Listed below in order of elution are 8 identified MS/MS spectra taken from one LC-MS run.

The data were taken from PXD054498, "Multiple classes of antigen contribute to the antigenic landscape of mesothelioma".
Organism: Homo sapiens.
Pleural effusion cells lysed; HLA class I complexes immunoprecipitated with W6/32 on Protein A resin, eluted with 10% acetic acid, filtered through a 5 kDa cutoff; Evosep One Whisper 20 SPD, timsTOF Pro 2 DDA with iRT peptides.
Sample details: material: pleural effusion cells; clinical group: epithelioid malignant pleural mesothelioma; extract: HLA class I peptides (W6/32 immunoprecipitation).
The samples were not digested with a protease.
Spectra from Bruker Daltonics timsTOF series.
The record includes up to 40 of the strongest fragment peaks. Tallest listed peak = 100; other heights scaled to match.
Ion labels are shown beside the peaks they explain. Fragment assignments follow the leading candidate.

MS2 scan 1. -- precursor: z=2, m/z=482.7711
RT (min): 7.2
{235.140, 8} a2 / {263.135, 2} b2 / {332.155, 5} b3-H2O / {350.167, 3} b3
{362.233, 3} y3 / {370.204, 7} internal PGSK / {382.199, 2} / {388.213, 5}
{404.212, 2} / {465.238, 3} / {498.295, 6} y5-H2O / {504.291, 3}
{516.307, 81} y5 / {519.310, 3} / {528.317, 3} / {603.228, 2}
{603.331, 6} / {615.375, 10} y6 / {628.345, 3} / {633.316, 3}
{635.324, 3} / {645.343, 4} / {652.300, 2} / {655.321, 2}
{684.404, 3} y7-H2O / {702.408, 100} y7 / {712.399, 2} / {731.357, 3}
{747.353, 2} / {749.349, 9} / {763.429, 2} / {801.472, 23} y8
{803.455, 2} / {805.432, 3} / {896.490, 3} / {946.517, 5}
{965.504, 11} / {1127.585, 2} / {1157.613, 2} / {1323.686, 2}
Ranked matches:
  YVSVPGSKK	very high, 98%
Modifications: none
Calculated monoisotopic mass: 963.5389 Da
Precursor error: -11.7 ppm
Share of listed intensity explained: 72%
Backbone bonds with an ion: 5 of 8
Observed mass: 963.528 Da
Stretches of unproven order: P5-G6, S7-K9

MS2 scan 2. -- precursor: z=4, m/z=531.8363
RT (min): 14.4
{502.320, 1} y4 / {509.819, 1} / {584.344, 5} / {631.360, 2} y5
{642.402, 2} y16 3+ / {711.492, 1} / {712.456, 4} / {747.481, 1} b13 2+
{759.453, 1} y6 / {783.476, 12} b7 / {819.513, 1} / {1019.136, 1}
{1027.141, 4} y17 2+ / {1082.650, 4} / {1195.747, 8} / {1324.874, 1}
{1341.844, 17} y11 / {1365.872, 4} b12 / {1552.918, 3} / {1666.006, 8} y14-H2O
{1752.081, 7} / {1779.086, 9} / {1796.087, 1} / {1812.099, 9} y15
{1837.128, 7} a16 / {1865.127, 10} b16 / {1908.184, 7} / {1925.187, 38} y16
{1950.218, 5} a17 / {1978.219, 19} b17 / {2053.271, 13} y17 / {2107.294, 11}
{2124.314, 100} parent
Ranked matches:
  AKIKARDLRGKKKEELLK	very high, 99%
Modifications: none
Calculated monoisotopic mass: 2123.3266 Da
Precursor error: -5.0 ppm
Share of listed intensity explained: 79%
Backbone bonds with an ion: 9 of 17
Observed mass: 2123.316 Da
Stretches of unproven order: K4-D7, L8-K12, E15-L16

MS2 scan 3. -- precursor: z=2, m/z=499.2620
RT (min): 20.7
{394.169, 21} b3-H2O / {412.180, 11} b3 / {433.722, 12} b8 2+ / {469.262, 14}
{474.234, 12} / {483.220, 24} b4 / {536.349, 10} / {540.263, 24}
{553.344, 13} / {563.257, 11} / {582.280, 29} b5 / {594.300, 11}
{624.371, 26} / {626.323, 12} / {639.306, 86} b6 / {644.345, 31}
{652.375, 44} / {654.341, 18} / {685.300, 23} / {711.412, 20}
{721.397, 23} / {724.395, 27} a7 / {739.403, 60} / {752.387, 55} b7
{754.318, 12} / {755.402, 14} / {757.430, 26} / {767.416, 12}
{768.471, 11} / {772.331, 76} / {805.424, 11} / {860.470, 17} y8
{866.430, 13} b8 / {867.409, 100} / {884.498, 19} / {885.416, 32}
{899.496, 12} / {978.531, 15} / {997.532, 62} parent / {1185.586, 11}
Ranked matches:
  HHHAVGLNL	very high, 99%
Modifications: none
Calculated monoisotopic mass: 996.5253 Da
Precursor error: -15.9 ppm
Share of listed intensity explained: 34%
Backbone bonds with an ion: 7 of 8
Observed mass: 996.509 Da
Stretches of unproven order: none

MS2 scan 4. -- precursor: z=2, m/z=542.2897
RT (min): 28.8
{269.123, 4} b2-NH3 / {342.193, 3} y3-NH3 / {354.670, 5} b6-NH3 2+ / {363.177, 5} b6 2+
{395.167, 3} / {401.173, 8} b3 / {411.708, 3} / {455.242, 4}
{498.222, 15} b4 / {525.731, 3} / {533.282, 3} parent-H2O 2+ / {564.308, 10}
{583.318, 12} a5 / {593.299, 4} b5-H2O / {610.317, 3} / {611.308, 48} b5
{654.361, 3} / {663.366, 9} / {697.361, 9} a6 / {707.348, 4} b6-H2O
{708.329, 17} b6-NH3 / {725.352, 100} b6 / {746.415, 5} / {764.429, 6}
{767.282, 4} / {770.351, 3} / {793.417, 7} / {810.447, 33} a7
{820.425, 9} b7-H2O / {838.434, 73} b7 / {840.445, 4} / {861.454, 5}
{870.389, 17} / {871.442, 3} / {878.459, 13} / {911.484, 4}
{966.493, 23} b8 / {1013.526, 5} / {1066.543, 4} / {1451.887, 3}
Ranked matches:
  ERDPINLQV	very high, 99%
Modifications: none
Calculated monoisotopic mass: 1082.5720 Da
Precursor error: -6.6 ppm
Share of listed intensity explained: 75%
Backbone bonds with an ion: 6 of 8
Observed mass: 1082.565 Da
Stretches of unproven order: E1-D3

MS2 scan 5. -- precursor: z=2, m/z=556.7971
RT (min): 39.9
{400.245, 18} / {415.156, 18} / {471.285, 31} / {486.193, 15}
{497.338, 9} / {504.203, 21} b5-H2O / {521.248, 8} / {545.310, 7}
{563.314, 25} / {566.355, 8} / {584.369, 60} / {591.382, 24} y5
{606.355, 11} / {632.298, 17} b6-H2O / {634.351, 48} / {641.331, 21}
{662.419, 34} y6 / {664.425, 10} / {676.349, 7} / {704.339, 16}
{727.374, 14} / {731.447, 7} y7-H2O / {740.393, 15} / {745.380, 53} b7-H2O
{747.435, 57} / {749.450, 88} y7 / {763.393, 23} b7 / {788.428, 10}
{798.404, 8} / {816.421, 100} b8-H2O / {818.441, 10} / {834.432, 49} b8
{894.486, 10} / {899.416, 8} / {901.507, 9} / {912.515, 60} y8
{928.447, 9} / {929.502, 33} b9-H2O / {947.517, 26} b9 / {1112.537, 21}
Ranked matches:
  EAYSAKIALF	very high, 99%
Modifications: none
Calculated monoisotopic mass: 1111.5914 Da
Precursor error: -10.5 ppm
Share of listed intensity explained: 52%
Backbone bonds with an ion: 7 of 9
Observed mass: 1111.580 Da
Stretches of unproven order: E1-A2, K6-I7

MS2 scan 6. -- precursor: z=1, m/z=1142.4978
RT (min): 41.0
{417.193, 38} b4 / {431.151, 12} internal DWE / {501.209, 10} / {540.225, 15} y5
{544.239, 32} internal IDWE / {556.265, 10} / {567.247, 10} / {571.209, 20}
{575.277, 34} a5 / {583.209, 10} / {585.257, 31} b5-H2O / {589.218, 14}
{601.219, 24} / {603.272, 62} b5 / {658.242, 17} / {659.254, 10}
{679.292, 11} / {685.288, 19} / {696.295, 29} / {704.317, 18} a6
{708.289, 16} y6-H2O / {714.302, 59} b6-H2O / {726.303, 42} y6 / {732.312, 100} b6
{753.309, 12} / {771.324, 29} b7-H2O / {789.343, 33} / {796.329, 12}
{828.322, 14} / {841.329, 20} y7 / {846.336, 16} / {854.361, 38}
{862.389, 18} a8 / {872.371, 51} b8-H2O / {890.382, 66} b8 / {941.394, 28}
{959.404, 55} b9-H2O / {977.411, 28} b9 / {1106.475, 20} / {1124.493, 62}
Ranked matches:
  STIDWEGTSF	very high, 99%
Modifications: none
Calculated monoisotopic mass: 1141.4928 Da
Precursor error: -2.0 ppm
Share of listed intensity explained: 63%
Backbone bonds with an ion: 6 of 9
Observed mass: 1141.491 Da
Stretches of unproven order: S1-I3, G7-T8

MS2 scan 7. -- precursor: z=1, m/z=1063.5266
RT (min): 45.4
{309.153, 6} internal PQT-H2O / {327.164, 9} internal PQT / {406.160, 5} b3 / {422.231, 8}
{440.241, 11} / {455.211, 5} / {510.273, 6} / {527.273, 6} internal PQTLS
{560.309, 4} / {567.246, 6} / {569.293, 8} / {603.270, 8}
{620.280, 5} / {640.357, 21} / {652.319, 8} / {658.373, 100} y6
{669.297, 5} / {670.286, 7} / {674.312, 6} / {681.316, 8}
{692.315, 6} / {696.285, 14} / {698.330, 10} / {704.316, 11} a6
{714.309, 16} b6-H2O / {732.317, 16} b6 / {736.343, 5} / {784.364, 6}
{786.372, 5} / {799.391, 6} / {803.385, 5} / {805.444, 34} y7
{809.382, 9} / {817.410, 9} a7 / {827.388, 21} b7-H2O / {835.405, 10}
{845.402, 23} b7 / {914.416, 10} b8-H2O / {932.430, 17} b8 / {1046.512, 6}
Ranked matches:
  EEFPQTLSL	very high, 99%
Modifications: none
Calculated monoisotopic mass: 1062.5233 Da
Precursor error: -3.8 ppm
Share of listed intensity explained: 59%
Backbone bonds with an ion: 5 of 8
Observed mass: 1062.519 Da
Stretches of unproven order: P4-T6

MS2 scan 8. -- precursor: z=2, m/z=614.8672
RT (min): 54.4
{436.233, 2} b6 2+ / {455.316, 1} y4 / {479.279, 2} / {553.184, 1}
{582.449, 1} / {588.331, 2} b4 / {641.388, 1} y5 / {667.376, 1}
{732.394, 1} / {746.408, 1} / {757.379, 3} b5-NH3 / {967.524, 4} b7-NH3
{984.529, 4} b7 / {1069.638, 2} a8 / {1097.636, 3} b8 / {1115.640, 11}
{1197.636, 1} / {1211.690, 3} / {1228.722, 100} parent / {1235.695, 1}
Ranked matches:
  RRFQWPLLL	high, 90%
Modifications: none
Calculated monoisotopic mass: 1227.7240 Da
Precursor error: -3.4 ppm
Share of listed intensity explained: 83%
Backbone bonds with an ion: 5 of 8
Observed mass: 1227.720 Da
Stretches of unproven order: R1-Q4